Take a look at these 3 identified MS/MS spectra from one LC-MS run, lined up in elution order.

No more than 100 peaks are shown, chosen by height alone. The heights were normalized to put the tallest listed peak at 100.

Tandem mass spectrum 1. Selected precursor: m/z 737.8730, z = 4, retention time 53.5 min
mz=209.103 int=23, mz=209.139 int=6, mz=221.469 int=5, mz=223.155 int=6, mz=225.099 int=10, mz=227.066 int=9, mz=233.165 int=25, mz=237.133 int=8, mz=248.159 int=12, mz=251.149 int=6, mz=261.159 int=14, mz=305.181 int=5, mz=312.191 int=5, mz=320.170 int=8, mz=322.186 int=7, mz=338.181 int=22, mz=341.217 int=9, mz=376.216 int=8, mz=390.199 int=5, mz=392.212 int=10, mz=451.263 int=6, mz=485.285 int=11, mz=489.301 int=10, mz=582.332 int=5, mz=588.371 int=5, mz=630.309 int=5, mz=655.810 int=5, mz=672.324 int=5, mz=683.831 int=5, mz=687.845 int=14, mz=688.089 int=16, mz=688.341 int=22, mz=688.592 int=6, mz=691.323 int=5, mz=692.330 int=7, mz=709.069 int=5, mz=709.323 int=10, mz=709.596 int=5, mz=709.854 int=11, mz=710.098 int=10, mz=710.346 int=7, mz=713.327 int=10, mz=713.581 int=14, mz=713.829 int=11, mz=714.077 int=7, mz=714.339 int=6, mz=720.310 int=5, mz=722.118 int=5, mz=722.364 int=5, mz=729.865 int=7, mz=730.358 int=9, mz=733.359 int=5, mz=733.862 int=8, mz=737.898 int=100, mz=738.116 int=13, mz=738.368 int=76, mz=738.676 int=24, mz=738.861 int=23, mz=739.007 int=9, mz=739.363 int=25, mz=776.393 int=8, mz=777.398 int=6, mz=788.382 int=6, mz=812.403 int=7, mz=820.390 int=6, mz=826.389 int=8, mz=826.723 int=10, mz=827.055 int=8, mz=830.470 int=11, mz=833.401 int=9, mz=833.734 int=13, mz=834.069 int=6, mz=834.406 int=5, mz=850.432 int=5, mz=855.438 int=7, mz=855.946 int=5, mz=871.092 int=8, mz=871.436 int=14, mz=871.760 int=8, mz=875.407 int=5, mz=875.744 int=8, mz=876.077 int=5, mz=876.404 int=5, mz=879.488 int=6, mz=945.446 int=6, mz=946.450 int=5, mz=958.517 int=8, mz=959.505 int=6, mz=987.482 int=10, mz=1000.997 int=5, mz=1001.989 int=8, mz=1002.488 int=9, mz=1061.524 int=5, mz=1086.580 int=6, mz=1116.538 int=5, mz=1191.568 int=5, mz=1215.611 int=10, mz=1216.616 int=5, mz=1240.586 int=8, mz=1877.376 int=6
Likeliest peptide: LSHILEM(+15.99)DHFALVVHEQIQYHSTGK [99%]
Order not shown by the fragments: S2-H3, L5-F10, L12-E16, Q17-I18, Y20-H21, T23-K25
Annotation:
* 305.18 = y3
* 392.21 = y4
* 692.33 = y6
* 820.39 = y7
* 1061.52 = y9
* 855.44 = y15++
* 833.40 = y21+++
* 871.09 = y22+++
* 709.60 = y24++++
* 338.18 = b3
* 451.26 = b4
* 655.81 = b11++
* 1240.59 = y21-H2O++
* 320.17 = b3-H2O
* 733.36 = parent-H2O++++
* 833.73 = y21+++ M+1
* 834.07 = y21+++ M+2
* 834.41 = y21+++ M+3
* 855.95 = y15++ M+1

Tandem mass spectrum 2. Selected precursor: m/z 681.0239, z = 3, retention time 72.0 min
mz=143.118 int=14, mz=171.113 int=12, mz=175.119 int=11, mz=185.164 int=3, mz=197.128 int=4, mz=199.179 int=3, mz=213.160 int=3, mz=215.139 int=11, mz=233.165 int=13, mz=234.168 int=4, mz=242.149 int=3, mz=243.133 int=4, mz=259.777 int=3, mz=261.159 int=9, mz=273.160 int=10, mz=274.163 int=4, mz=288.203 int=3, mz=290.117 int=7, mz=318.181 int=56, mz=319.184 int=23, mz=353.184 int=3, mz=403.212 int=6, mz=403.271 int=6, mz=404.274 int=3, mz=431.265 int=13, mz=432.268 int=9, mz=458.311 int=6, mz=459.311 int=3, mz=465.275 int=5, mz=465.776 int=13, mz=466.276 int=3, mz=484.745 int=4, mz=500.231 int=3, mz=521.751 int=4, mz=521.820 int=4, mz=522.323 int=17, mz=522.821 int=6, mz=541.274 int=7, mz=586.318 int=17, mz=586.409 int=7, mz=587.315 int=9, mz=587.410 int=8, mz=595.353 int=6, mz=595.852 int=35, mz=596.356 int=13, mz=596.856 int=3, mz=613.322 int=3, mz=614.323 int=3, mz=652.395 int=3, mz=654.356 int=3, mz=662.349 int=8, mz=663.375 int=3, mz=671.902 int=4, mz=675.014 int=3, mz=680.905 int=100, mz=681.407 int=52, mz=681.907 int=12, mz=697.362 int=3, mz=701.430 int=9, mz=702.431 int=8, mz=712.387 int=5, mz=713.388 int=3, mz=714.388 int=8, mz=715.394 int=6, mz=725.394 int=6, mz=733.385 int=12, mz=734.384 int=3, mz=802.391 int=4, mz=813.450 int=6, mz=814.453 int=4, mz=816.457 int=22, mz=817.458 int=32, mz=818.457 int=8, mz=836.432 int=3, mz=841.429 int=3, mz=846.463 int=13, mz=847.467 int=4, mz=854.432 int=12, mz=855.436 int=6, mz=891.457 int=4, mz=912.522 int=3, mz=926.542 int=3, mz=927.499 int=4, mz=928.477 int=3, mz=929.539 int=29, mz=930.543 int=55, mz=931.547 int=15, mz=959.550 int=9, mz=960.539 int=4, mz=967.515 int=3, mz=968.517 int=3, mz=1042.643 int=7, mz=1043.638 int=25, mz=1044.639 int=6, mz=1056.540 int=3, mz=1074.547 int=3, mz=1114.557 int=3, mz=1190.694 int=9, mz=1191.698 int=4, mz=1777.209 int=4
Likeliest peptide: EIQEKLDAFIEALHQEK [90%]
Order not shown by the fragments: E1-I2, Q3-E4, K5-F9, H14-K17
Annotation:
* 541.27 = y4
* 654.36 = y5
* 725.39 = y6
* 854.43 = y7
* 967.52 = y8
* 243.13 = b2
* 500.23 = b4
* 1074.55 = b9
* 836.43 = y7-H2O
* 891.46 = y15-NH3++
* 353.18 = b3-H2O
* 1056.54 = b9-H2O
* 215.14 = a2
* 675.01 = parent-H2O+++
* 855.44 = y7 M+1
* 968.52 = y8 M+1
Apparently also in the isolation window: GLFIIDDKGILR/2 at m/z 680.40, with b2 171.11, y1 175.12, y2 288.20, b3 318.18, b4 431.27, y4 458.31, y6 701.43, y7 816.46, y8 929.54

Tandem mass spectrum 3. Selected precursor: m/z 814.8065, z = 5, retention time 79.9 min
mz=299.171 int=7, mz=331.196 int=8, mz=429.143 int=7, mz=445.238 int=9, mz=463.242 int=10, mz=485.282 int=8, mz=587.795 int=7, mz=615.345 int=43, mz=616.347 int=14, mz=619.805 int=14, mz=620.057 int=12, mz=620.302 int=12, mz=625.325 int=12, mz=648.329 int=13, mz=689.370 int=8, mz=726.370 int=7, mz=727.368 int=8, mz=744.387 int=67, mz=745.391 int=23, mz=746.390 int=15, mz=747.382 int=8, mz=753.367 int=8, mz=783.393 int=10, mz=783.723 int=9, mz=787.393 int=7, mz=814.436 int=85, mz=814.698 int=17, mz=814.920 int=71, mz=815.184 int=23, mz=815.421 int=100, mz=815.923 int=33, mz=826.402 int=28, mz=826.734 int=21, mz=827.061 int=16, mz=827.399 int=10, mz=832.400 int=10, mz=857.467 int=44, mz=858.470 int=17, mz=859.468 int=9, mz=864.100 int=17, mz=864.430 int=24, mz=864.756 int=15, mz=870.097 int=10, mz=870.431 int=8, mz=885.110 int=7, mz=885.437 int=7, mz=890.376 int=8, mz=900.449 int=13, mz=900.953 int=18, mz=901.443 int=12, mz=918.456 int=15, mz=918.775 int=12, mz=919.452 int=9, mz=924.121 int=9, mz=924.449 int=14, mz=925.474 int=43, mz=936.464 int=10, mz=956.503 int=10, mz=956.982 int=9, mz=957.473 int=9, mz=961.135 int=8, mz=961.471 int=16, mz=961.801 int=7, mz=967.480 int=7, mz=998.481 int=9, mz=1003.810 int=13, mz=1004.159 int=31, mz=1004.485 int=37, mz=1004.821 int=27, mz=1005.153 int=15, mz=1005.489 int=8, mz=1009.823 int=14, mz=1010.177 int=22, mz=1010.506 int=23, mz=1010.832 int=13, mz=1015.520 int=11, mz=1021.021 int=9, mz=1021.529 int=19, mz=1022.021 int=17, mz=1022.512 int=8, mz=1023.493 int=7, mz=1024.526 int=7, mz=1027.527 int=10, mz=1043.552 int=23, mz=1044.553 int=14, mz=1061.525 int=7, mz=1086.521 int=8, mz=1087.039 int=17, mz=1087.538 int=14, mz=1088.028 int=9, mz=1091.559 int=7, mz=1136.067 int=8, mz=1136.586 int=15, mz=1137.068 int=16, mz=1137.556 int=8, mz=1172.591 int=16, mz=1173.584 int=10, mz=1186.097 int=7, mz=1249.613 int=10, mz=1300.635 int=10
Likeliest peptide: QMEGIYADIPVRRPESSAHVQELYQEWLEGINSPK [90%]
Order not shown by the fragments: Q1-Y24, G30-I31, S33-K35
Annotation:
* 331.20 = y3
* 445.24 = y4
* 615.35 = y6
* 744.39 = y7
* 857.47 = y8
* 1043.55 = y9
* 1172.59 = y10
* 1300.64 = y11
* 924.12 = b24+++
* 1009.82 = b26+++
* 299.17 = y6-H2O++
* 726.37 = y7-H2O
* 727.37 = y7-NH3
* 429.14 = b4-NH3
* 890.38 = b8-H2O
* 616.35 = y6 M+1
* 745.39 = y7 M+1
* 746.39 = y7 M+2
* 858.47 = y8 M+1
* 859.47 = y8 M+2
* 924.45 = b24+++ M+1
* 1044.55 = y9 M+1

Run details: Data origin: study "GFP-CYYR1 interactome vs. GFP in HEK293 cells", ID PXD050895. This one is from Homo sapiens. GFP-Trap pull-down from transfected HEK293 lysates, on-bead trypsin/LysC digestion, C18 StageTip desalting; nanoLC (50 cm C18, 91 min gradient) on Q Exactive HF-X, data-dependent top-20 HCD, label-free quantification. Sample details: strain: HEK293; material: cell lysate; extract: GFP-Trap affinity pull-down. Protein digestion was performed with trypsin. Acquisition details: instrument Q Exactive HF-X, fragmentation HCD.